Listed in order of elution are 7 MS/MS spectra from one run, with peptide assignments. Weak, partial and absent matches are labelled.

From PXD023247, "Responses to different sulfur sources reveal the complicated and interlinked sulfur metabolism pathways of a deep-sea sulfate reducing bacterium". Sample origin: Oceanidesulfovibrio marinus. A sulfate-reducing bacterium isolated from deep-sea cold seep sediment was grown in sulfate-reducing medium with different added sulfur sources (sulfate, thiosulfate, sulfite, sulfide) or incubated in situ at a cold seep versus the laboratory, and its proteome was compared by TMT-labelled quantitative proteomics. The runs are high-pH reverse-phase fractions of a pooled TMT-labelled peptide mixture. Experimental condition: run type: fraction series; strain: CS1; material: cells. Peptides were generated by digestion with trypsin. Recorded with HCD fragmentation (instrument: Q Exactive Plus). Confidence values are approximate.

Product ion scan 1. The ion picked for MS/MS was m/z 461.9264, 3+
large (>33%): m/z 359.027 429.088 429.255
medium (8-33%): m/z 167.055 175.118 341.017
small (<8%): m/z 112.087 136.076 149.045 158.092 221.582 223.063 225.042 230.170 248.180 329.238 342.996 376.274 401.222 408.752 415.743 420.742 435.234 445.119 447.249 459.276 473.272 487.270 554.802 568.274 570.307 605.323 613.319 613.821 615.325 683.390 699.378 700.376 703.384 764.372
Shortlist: {"[TMT6plex]-NK[TMT6plex]DEYTR": "low"}
Observed mass: 1382.757 Da
Peak labels:
175.118 y1
230.170 cleaved tag
158.092 y1-NH3
408.752 b3++
473.272 b4++
568.274 y4
112.087 Imm-R-NH3
136.076 Imm-Y
605.323 b6++
554.802 b5++

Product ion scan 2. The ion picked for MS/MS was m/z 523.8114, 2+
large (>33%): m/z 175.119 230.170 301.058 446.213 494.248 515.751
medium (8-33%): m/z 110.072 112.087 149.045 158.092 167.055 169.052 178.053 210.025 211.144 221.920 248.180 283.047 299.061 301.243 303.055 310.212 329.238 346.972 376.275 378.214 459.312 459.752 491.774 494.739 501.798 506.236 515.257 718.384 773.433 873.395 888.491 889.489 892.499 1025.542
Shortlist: {"[TMT6plex]-VGQGTTVR": "low"}
Observed mass: 1045.608 Da
Peak labels:
175.119 y1
230.170 cleaved tag
158.092 y1-NH3
718.384 y7
773.433 b6
329.238 b1
301.243 a1
112.087 Imm-R-NH3

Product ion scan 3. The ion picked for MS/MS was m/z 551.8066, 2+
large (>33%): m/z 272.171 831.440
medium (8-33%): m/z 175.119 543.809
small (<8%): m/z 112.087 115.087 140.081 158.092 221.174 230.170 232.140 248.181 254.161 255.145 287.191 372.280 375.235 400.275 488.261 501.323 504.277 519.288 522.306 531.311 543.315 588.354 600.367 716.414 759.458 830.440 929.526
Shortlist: {"[TMT6plex]-GITSQDPR": "high"}
Molecular formula: C43[13C]4H80N13[15N]O16
Theoretical neutral mass: 1101.5981 Da
Precursor error: +0.5 ppm
Protein match: glutamate synthase (NADPH) (DQK91_01380, A0A6P1ZLD3)
Protein's organism: Oceanidesulfovibrio marinus
Observed mass: 1101.599 Da
Peak labels:
272.171 y2
831.440 b6
175.119 y1
255.145 y2-NH3
400.275 b2
230.170 cleaved tag
254.161 y2-H2O
501.323 b3
716.414 b5
372.280 a2
287.191 b1
158.092 y1-NH3
112.087 Imm-R-NH3
588.354 b4

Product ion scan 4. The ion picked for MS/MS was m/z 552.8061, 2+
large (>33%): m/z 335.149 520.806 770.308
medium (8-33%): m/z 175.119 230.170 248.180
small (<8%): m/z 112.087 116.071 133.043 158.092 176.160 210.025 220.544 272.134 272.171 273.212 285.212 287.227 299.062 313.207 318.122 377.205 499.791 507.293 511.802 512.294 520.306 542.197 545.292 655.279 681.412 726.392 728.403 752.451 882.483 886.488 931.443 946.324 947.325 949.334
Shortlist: {"[TMT6plex]-M[Oxidation]PSALANR": "low"}
Observed mass: 1103.598 Da
Peak labels:
520.806 prec-CH4SO++
175.119 y1
230.170 cleaved tag
728.403 y7
158.092 y1-NH3
377.205 b1
112.087 Imm-R-NH3
681.412 b5-CH4SO
272.134 y2-NH3
752.451 b6-CH4SO

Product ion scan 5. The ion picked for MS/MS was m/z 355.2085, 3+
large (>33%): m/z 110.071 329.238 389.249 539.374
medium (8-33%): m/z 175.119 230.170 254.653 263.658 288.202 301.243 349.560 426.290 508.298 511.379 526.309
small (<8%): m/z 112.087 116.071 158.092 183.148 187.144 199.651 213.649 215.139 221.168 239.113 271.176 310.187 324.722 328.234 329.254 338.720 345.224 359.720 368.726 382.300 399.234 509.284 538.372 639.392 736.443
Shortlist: not identified
Observed mass: 1062.604 Da
A peptide near this m/z would explain some peaks: [TMT6plex]-VPLHTLR, charge 3, m/z 355.56; its peaks: y1 175.119, y2 288.202, y3 389.249, b2 426.290, y4 526.309, b3 539.374, y5 639.392, y6 736.443

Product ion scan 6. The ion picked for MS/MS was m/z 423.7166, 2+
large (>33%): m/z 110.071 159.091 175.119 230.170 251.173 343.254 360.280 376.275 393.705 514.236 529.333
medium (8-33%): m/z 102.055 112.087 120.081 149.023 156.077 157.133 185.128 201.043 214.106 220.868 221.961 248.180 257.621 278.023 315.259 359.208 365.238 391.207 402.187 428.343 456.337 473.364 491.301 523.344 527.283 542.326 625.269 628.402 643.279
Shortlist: no confident match
Observed mass: 845.419 Da

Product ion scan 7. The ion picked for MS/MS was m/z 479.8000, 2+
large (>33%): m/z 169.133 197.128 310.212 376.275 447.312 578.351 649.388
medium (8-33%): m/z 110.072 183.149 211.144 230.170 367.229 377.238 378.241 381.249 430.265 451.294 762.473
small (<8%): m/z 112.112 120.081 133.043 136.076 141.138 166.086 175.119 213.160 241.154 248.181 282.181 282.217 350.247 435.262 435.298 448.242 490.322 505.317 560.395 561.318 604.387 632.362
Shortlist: not identified
Observed mass: 957.585 Da